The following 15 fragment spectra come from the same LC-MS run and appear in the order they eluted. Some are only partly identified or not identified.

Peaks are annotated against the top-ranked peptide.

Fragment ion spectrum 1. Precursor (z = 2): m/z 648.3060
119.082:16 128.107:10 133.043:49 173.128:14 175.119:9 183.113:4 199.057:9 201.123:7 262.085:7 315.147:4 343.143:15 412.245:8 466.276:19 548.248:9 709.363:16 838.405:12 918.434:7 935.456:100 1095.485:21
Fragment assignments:
175.119  y1 +R
466.276  y3 +KY
709.363  y5 +QD
838.405  y6 +E
935.456  y7 +P
1095.485  y8 +C(cam)
548.248  y8²⁺
201.123  b2 +VT
918.434  y7-NH3
183.113  b2-H2O
343.143  b3-H2O
173.128  a2
262.085  TC(cam) internal
133.043  imm C(cam)
Interpretation: VTC(cam)PEQDKYR
Confidence: 0.99
Taxon: Homo sapiens | Termini: one end was not made by the enzyme

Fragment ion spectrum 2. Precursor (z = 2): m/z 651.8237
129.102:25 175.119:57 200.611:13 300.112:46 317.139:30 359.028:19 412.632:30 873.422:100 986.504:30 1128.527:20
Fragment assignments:
175.119  y1 +R
873.422  y8
986.504  y9 +I
317.139  b2 +C(cam)R
1128.527  b10
300.112  b2-NH3
Interpretation: C(cam)RIPAC(cam)IAGER
Confidence: 0.90
Termini: one end was not made by the enzyme

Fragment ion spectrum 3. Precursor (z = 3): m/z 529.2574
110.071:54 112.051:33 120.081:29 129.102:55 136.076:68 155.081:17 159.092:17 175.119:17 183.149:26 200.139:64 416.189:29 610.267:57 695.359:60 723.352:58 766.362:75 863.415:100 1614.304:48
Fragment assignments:
175.119  y1 +R
766.362  y6
863.415  y7 +P
416.189  b3 +(cam)-SRD
610.267  b5 +HG
723.352  b6 +L
695.359  a6
155.081  PG internal
110.071  imm H
136.076  imm Y
159.092  imm W
Interpretation: (cam)-SRDHGLPGYNAWR
Confidence: 0.30

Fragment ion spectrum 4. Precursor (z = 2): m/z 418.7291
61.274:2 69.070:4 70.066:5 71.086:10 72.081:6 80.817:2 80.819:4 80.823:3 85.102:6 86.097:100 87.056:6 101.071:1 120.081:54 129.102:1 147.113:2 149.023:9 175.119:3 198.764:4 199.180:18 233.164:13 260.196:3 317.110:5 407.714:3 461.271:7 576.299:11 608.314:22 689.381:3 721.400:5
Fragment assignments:
147.113  y1 +K
260.196  y2 +I
461.271  y4 +SN
576.299  y5 +D
689.381  y6 +L
129.102  y1-H2O
233.164  a2
317.110  DSN internal
86.097  imm L/I
87.056  imm N
120.081  imm F
Interpretation: FLDSNIK
Confidence: 0.85
Taxon: Homo sapiens

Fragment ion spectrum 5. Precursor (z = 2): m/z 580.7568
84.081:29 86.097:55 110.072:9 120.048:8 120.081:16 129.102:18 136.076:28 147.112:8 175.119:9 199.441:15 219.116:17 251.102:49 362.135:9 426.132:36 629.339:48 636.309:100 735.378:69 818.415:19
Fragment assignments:
175.119  y1 +R
636.309  y6
735.378  y7 +V
426.132  b3 +DYM(ox)
818.415  y8-CH4SO
362.135  b3-CH4SO
251.102  a2
136.076  imm Y
Interpretation: DYM(ox)VGSYGPR
Confidence: 0.60

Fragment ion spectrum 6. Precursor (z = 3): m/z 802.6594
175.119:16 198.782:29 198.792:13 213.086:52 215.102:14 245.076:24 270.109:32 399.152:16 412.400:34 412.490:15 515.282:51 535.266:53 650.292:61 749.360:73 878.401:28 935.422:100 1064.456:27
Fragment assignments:
175.119  y1 +R
535.266  y4 +SC(cam)L
650.292  y5 +D
749.360  y6 +V
878.401  y7 +E
935.422  y8 +G
1064.456  y9 +E
215.102  b2 +VD
213.086  PD internal
245.076  DE internal
270.109  GPD internal
399.152  GPDE internal
Interpretation: VDEEDGGDGQAGPDEGEVDSC(cam)LR
Confidence: 0.90
Taxon: Homo sapiens | Termini: one end was not made by the enzyme

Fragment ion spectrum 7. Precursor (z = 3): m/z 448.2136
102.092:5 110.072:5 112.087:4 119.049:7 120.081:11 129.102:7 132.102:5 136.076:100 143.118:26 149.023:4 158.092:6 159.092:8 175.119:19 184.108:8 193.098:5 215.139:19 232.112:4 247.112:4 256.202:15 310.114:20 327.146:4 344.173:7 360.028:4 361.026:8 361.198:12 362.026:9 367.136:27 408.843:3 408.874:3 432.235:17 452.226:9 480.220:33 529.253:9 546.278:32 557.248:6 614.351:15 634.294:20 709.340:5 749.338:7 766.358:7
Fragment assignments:
175.119  y1 +R
361.198  y2 +W
432.235  y3 +A
546.278  y4 +N
709.340  y5 +Y
766.358  y6 +G
310.114  b2 +(cam)-DH
367.136  b3 +G
480.220  b4 +L
634.294  b6 +PG
158.092  y1-NH3
344.173  y2-NH3
529.253  y4-NH3
749.338  y6-NH3
452.226  a4
110.072  imm H
112.087  imm R-NH3
136.076  imm Y
159.092  imm W
Interpretation: (cam)-DHGLPGYNAWR
Confidence: 0.60
Could also be: DH(cam)GLPGYNAWR, 0.10

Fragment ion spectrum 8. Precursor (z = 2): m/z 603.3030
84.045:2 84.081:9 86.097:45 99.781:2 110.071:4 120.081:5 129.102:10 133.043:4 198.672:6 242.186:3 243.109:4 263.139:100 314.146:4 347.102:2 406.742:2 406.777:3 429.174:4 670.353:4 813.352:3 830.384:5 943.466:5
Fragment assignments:
263.139  y2 +PF
242.186  b2 +IK
670.353  b6
830.384  b7 +C(cam)
943.466  b8 +I
813.352  b7-NH3
243.109  NQ internal
314.146  NQA internal
347.102  ADC(cam) internal
429.174  NQAD internal
84.045  imm Q-NH3
84.081  imm K-NH3
86.097  imm L/I
120.081  imm F
133.043  imm C(cam)
Interpretation: IKNQADC(cam)IPF
Confidence: 0.80

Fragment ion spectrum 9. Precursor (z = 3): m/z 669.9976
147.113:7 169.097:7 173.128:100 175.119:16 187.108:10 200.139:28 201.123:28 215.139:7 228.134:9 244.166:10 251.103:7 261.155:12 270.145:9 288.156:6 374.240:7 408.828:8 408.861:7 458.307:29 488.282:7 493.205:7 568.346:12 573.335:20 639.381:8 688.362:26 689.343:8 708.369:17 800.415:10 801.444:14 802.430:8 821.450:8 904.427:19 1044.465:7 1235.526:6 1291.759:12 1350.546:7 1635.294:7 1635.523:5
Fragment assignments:
175.119  y1 +R
458.307  y4 +ALV
573.335  y5 +D
688.362  y6 +D
801.444  y7 +L
904.427  y17²⁺
201.123  b2 +SL
288.156  b3 +S
1044.465  b11
270.145  b3-H2O
173.128  a2
Interpretation: SLSAGGRDEGNYLDDALVR
Confidence: 0.90
Taxon: Homo sapiens | Termini: one end was not made by the enzyme

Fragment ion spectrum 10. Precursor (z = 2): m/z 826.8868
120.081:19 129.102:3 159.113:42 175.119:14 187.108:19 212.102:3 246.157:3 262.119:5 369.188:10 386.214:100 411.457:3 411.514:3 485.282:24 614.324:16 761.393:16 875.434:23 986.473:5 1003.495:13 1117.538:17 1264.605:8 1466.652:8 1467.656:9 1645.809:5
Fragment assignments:
175.119  y1 +R
386.214  y3 +PN
485.282  y4 +V
614.324  y5 +E
761.393  y6 +F
875.434  y7 +N
1003.495  y8 +Q
1117.538  y9 +N
1264.605  y10 +F
1466.652  y12 +SD
187.108  b2 +SV
369.188  y3-NH3
986.473  y8-NH3
159.113  a2
212.102  PN internal
262.119  FN internal
120.081  imm F
1467.656  y12 M+1
Interpretation: SVSDFNQNFEVPNR
Confidence: 0.99
Taxon: Homo sapiens | Termini: one end was not made by the enzyme

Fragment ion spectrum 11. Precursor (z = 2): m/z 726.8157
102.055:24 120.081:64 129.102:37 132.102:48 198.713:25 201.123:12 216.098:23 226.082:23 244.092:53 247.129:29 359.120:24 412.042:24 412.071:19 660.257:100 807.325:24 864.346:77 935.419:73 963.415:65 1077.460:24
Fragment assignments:
132.102  y1 +L
247.129  y2 +D
660.257  b6
807.325  b7 +F
864.346  b8 +G
963.415  b9 +V
1077.460  b10 +N
935.419  a9
216.098  NE-CO internal
226.082  NE-H2O internal
244.092  NE internal
359.120  NED internal
102.055  imm E
120.081  imm F
Interpretation: GDRSEDFGVNEDL
Confidence: 0.99
Taxon: Homo sapiens | Termini: one end was not made by the enzyme

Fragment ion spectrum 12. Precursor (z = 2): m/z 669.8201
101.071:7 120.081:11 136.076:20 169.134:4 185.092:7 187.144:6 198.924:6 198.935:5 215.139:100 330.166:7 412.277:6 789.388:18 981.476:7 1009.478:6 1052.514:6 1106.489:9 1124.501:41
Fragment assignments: no ion series assigned
Interpretation: unknown

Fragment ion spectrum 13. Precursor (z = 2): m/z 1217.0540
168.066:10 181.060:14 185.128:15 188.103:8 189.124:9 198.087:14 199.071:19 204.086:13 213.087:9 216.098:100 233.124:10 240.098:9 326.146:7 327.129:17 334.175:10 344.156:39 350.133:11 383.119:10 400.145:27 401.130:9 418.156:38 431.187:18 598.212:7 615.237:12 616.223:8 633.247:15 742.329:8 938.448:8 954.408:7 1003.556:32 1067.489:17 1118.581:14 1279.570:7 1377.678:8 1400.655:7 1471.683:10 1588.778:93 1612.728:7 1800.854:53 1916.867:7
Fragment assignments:
189.124  y2 +AV
1003.556  y9
1118.581  y10 +D
1377.678  y12 +C(cam)V
1588.778  y14 +PN
1800.854  y16 +PD
216.098  b2 +SQ
344.156  b3 +Q
431.187  b4 +S
633.247  b6 +SD
198.087  b2-H2O
199.071  b2-NH3
326.146  b3-H2O
327.129  b3-NH3
615.237  b6-H2O
616.223  b6-NH3
188.103  a2
185.128  LA internal
213.087  DP internal
334.175  GYL internal
350.133  EGY internal
418.156  QSSD internal
742.329  PNC(cam)VDR internal
Interpretation: SQQSSDPDPNC(cam)VDRPVEGYLAV
Confidence: 0.90
Taxon: Homo sapiens | Termini: one end was not made by the enzyme

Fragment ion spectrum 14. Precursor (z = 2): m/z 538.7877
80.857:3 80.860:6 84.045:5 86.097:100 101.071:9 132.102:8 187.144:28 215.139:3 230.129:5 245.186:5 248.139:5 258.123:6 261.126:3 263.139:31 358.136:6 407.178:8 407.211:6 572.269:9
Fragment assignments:
132.102  y1 +L
245.186  y2 +L
215.139  b2 +TI
572.269  b5 +QND
187.144  a2
261.126  IM(ox) internal
358.136  QND internal
84.045  imm Q-NH3
86.097  imm L/I
101.071  imm Q
Interpretation: TIQNDIM(ox)LL
Confidence: 0.55

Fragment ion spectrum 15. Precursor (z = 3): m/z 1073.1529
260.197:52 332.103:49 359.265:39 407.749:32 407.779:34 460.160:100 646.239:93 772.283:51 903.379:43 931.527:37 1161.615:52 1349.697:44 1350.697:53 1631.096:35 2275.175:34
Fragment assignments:
260.197  y2 +LK
359.265  y3 +V
931.527  y8
1161.615  y10 +TE
1349.697  y12 +ST
332.103  b2 +(cam)-C(cam)N
460.160  b3 +Q
646.239  b4 +W
903.379  b7 +SGL
772.283  b6-H2O
1350.697  y12 M+1
Interpretation: (cam)-C(cam)NQWSGLSEGSVTC(cam)SSASTTEDC(cam)IALVLK
Confidence: 0.40

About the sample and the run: This one is from Homo sapiens. Quantitative label-free proteomics of neutrophil extracellular trap (NET) proteins released by ultra-pure neutrophils stimulated with PMA (NOX2-dependent) or the calcium ionophore A23187 (NOX2-independent) for 4 h. These runs hold NETs from three healthy donors, each stimulated with both agonists; the wider study also compares rheumatoid arthritis and lupus neutrophils. Conditions of this sample: material: neutrophil extracellular trap proteins (nuclease-released); treatment: PMA (phorbol 12-myristate 13-acetate); dose: 50 nM; time: 4 h stimulation; medium: RPMI 1640 with 2% human AB serum. Protein digestion was performed with trypsin. Analysis was carried out on Q Exactive.